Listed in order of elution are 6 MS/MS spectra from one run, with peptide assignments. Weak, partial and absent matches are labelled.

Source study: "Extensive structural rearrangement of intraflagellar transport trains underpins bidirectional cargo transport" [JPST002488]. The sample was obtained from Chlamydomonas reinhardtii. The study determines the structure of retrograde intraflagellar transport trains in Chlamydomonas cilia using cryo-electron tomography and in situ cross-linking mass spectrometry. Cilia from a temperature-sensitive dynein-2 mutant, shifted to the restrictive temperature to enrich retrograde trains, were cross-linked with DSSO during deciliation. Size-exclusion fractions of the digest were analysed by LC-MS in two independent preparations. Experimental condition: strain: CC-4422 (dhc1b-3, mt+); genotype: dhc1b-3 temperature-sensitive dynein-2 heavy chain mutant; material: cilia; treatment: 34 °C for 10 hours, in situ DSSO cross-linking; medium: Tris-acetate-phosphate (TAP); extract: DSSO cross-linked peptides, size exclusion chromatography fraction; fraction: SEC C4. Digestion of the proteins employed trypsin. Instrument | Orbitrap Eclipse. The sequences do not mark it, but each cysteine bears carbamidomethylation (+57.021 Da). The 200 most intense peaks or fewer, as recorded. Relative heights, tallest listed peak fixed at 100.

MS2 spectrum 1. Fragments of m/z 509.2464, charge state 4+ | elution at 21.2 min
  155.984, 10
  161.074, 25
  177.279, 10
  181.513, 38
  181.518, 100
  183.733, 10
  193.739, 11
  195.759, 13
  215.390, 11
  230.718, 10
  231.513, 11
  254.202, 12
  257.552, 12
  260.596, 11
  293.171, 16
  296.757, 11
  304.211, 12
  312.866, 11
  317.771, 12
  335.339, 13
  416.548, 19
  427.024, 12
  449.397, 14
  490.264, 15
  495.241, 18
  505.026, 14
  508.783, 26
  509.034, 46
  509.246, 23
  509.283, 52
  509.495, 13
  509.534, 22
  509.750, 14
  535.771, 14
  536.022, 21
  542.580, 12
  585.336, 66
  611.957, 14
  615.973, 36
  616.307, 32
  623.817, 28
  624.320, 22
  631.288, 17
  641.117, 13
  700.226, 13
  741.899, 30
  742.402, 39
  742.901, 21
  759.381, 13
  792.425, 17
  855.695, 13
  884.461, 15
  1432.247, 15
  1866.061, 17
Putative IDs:
1. GMDM(+15.99)TPGGKDESKVPLAER | 0.35
2. GM(+15.99)DMTPGGKDESKVPLAER | 0.20
Explained peaks, assuming the first: a_2 at 161.074 | y_5^2 at 293.171 | parent^4 at 509.246 | parent^4 13C at 509.495 | parent^4 13C2 at 509.750 | y_5 at 585.336 | y_17^3 at 615.973 | y_17^3 13C at 616.307 | y_14^2 at 741.899 | y_14^2 13C at 742.402 | y_14^2 13C2 at 742.901 | y_15^2 at 792.425

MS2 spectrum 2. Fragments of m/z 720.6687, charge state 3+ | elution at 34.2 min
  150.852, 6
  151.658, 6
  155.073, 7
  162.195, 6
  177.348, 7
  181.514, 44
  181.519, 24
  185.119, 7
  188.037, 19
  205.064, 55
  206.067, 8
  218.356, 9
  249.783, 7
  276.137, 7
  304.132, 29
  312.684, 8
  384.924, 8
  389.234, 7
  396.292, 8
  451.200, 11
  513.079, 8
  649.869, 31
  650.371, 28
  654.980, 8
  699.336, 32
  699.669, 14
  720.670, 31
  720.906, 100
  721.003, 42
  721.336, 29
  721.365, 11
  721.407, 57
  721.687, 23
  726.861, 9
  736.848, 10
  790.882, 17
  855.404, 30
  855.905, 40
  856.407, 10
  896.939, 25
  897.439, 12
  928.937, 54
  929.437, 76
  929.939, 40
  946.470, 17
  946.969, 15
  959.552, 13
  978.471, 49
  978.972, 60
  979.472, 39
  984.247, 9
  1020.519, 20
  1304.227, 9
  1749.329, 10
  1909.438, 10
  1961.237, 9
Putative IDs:
1. GM(+15.99)VFEEM(+15.99)QRPGTPMYNIK | 0.85
2. GM(+15.99)VFEEMQRPGTPM(+15.99)YNIK | 0.05
Bonds covered: 5 of 17
Explained peaks, assuming the first: b_2 at 205.064 | b_2 13C at 206.067 | a_3 at 276.137 | b_3 at 304.132 | b_4 at 451.200 | parent-CH4SO^3 at 699.336 | parent-CH4SO^3 13C at 699.669 | parent^3 at 720.670 | parent^3 13C at 721.003 | parent^3 13C2 at 721.336 | y_13^2 at 790.882 | y_14^2 at 855.404 | y_14^2 13C at 855.905 | y_14^2 13C2 at 856.407 | y_15-CH4SO^2 at 896.939 | y_15-CH4SO^2 13C at 897.439 | y_15^2 at 928.937 | y_15^2 13C at 929.437 | y_15^2 13C2 at 929.939 | y_16-CH4SO^2 at 946.470 | y_16-CH4SO^2 13C at 946.969 | y_16^2 at 978.471 | y_16^2 13C at 978.972 | y_16^2 13C2 at 979.472 | y_9 at 1020.519

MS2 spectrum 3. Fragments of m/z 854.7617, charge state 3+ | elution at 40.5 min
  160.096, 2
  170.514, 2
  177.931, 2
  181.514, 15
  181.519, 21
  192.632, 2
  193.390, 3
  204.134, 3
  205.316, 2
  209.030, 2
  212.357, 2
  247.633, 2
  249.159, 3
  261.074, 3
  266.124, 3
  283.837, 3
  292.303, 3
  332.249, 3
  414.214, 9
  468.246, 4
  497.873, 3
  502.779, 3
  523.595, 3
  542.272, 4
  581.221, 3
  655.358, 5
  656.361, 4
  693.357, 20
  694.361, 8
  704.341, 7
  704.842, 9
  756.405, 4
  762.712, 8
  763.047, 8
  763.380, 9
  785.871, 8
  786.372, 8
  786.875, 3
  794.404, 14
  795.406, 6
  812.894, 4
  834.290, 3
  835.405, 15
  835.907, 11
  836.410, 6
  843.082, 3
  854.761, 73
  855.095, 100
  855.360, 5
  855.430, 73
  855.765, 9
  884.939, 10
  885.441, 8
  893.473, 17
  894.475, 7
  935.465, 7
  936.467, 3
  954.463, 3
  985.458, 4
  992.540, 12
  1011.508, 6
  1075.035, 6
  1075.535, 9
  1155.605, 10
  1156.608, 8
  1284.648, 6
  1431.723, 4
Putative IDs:
1. YIHQLTSCKFEYVVTPQTYGK | 0.99
Bonds covered: 14 of 20
Explained peaks: y_2 at 204.134 | a_2 at 249.159 | internal HQ at 266.124 | b_3 at 414.214 | y_4 at 468.246 | b_4 at 542.272 | b_5 at 655.358 | b_5 13C at 656.361 | y_6 at 693.357 | y_6 13C at 694.361 | b_11^2 at 704.341 | b_11^2 13C at 704.842 | b_6 at 756.405 | y_19^3 at 762.712 | y_19^3 13C at 763.047 | y_19^3 13C2 at 763.380 | b_12^2 at 785.871 | b_12^2 13C at 786.372 | b_12^2 13C2 at 786.875 | y_7 at 794.404 | y_7 13C at 795.406 | b_13^2 at 835.405 | b_13^2 13C at 835.907 | b_13^2 13C2 at 836.410 | parent^3 at 854.761 | parent^3 13C at 855.095 | parent^3 13C2 at 855.430 | parent^3 13C3 at 855.765 | b_14^2 at 884.939 | b_14^2 13C at 885.441 | y_8 at 893.473 | y_8 13C at 894.475 | b_15^2 at 935.465 | y_16^2 at 954.463 | b_8-H2O at 985.458 | y_9 at 992.540 | y_18^2 at 1075.035 | y_18^2 13C at 1075.535 | y_10 at 1155.605 | y_10 13C at 1156.608 | y_11 at 1284.648 | y_12 at 1431.723

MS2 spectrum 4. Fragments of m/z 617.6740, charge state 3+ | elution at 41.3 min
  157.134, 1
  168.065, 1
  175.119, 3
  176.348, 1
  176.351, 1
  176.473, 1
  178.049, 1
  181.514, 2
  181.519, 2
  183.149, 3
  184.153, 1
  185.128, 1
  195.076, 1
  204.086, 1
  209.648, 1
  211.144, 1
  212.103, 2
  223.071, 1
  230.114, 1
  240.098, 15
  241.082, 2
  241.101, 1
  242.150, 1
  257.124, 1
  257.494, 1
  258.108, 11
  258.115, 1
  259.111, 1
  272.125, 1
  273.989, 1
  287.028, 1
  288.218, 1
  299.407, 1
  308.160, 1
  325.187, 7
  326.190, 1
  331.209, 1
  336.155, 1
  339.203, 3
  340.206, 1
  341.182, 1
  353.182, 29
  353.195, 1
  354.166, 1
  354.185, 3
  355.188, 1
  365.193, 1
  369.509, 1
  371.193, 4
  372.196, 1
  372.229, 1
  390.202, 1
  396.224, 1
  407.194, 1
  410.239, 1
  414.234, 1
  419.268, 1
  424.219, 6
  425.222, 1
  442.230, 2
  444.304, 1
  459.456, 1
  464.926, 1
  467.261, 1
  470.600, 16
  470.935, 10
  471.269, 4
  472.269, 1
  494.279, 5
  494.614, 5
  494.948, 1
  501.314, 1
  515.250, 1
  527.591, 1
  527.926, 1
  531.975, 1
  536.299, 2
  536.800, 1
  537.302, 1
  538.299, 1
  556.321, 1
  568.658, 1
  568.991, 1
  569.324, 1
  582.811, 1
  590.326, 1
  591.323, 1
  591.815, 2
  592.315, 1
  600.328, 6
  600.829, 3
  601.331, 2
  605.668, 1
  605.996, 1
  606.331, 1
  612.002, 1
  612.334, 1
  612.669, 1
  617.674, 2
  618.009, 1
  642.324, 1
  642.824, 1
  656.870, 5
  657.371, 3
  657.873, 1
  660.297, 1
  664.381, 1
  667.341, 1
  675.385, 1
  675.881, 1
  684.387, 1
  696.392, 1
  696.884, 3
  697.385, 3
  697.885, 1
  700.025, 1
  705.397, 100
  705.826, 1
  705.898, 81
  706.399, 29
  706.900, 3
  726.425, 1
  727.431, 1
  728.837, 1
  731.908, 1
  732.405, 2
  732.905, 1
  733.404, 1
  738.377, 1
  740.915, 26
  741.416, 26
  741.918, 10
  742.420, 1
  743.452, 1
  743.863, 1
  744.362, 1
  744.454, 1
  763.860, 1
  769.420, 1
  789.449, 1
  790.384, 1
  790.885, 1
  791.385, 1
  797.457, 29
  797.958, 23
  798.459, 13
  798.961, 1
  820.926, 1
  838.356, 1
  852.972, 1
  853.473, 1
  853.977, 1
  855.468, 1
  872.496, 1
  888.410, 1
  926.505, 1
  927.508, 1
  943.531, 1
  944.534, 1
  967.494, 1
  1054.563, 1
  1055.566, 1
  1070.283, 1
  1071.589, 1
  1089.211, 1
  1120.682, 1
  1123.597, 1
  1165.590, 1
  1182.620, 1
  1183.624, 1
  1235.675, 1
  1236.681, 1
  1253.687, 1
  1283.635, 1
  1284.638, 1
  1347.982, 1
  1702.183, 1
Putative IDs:
1. EQLAPLQQAEAVEIRR | 0.99
Bonds covered: 11 of 15
Explained peaks: internal LA-CO at 157.134 | y_1 at 175.119 | internal PL-CO at 183.149 | internal PL-CO 13C at 184.153 | internal LA at 185.128 | internal PL at 211.144 | a_2 at 230.114 | b_2-H2O at 240.098 | b_2-NH3 at 241.082 | b_2-H2O 13C at 241.101 | internal QL at 242.150 | internal QQ at 257.124 | b_2 at 258.108 | b_2 13C at 259.111 | internal AEA at 272.125 | internal PLQ at 339.203 | internal PLQ 13C at 340.206 | b_3-H2O at 353.182 | b_3-NH3 at 354.166 | b_3-H2O 13C at 354.185 | b_3-H2O 13C2 at 355.188 | b_3 at 371.193 | b_3 13C at 372.196 | y_6^2 at 372.229 | internal QLAP at 410.239 | a_4 at 414.234 | b_4-H2O at 424.219 | b_4-H2O 13C at 425.222 | b_4 at 442.230 | y_3 at 444.304 | internal PLQQ at 467.261 | y_13^3 at 494.279 | y_13^3 13C at 494.614 | y_13^3 13C2 at 494.948 | y_14^3 at 531.975 | y_9^2 at 536.299 | y_9^2 13C at 536.800 | y_9^2 13C2 at 537.302 | internal PLQQA at 538.299 | y_4-NH3 at 556.321 | y_10-H2O^2 at 591.323 | y_10-NH3^2 at 591.815 | y_10-NH3^2 13C at 592.315 | y_10^2 at 600.328 | y_10^2 13C at 600.829 | y_10^2 13C2 at 601.331 | parent-NH3^3 at 612.002 | parent-NH3^3 13C at 612.334 | parent-NH3^3 13C2 at 612.669 | parent^3 at 617.674 | parent^3 13C at 618.009 | y_11^2 at 656.870 | y_11^2 13C at 657.371 | y_11^2 13C2 at 657.873 | internal PLQQAE at 667.341 | y_12-H2O^2 at 696.392 | y_12-NH3^2 at 696.884 | y_12-NH3^2 13C at 697.385 | y_12-NH3^2 13C2 at 697.885 | y_12^2 at 705.397 | y_12^2 13C at 705.898 | y_12^2 13C2 at 706.399 | y_12^2 13C3 at 706.900 | y_6-NH3 at 726.425 | y_6-NH3 13C at 727.431 | y_13-H2O^2 at 731.908 | y_13-NH3^2 at 732.405 | y_13-NH3^2 13C at 732.905 | y_13-NH3^2 13C2 at 733.404 | y_13^2 at 740.915 | y_13^2 13C at 741.416 | y_13^2 13C2 at 741.918 | y_13^2 13C3 at 742.420 | y_6 at 743.452 | y_6 13C at 744.454 | y_14^2 at 797.457 | y_14^2 13C at 797.958 | y_14^2 13C2 at 798.459 | y_14^2 13C3 at 798.961 | y_15-NH3^2 at 852.972 | y_15-NH3^2 13C at 853.473 | y_15-NH3^2 13C2 at 853.977 | y_7-NH3 at 855.468 | y_7 at 872.496 | y_8-NH3 at 926.505 | y_8-NH3 13C at 927.508 | y_8 at 943.531 | y_8 13C at 944.534 | y_9-NH3 at 1054.563 | y_9-NH3 13C at 1055.566 | y_9 at 1071.589 | y_10-NH3 at 1182.620 | y_10-NH3 13C at 1183.624

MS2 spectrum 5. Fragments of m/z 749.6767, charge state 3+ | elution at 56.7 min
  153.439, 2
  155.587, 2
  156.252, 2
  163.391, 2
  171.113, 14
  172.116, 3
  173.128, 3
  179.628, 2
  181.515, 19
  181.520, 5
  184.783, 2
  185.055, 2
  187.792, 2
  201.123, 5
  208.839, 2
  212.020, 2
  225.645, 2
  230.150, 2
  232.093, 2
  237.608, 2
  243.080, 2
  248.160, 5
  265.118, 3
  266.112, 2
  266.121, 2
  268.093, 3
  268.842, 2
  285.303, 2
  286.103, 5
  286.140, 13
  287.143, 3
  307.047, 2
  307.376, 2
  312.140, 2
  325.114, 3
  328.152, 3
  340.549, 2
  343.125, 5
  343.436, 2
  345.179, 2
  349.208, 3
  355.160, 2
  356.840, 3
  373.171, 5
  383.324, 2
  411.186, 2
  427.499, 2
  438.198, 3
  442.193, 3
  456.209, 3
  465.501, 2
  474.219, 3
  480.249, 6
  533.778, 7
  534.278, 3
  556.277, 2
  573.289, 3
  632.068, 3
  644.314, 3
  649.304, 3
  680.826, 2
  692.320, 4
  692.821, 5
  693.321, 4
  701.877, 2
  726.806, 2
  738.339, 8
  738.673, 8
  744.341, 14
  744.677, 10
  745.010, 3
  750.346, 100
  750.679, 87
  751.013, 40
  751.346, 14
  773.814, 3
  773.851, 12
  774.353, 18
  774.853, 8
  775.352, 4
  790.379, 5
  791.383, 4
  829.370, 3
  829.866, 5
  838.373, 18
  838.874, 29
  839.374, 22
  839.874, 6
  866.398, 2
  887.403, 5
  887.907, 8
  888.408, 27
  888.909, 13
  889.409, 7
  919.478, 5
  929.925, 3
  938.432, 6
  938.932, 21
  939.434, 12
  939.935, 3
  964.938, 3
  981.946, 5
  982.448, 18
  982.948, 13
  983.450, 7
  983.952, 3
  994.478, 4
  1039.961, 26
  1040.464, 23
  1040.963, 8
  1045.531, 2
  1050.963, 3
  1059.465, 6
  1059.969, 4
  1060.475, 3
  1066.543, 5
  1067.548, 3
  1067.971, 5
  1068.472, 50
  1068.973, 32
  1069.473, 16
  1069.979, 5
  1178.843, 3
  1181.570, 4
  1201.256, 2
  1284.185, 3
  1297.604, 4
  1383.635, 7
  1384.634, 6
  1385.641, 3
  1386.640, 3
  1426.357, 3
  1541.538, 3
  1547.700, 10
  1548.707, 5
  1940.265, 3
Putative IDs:
1. LGDSTVEYSDDFKFYMTTK | 0.90
Bonds covered: 10 of 18
Explained peaks: b_2 at 171.113 | b_2 13C at 172.116 | y_2-H2O at 230.150 | y_2 at 248.160 | b_3 at 286.140 | b_3 13C at 287.143 | a_4 at 345.179 | y_3 at 349.208 | b_4-H2O at 355.160 | b_4 at 373.171 | b_5-H2O at 456.209 | b_5 at 474.219 | y_4 at 480.249 | b_6 at 573.289 | y_6 at 790.379 | y_6 13C at 791.383 | y_14^2 at 887.403 | y_14^2 13C at 887.907 | b_18^2 at 1050.963

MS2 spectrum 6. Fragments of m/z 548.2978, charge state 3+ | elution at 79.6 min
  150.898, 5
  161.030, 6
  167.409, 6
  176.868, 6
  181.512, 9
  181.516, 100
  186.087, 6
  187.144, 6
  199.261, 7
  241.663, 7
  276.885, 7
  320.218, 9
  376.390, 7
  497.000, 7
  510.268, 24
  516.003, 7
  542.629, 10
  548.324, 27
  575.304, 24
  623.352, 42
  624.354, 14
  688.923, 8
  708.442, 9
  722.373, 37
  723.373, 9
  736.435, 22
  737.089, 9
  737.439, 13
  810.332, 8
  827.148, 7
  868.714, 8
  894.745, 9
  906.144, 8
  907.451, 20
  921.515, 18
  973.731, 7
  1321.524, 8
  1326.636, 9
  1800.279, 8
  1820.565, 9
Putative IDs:
1. (-17.03)-QRLELLGQFLDAEK | 0.90
Bonds covered: 5 of 13
Explained peaks: b_4 at 510.268 | parent-NH3^3 at 542.629 | y_5 at 575.304 | b_5 at 623.352 | b_5 13C at 624.354 | a_6 at 708.442 | y_6 at 722.373 | y_6 13C at 723.373 | b_6 at 736.435 | b_6 13C at 737.439 | y_8 at 907.451 | b_8 at 921.515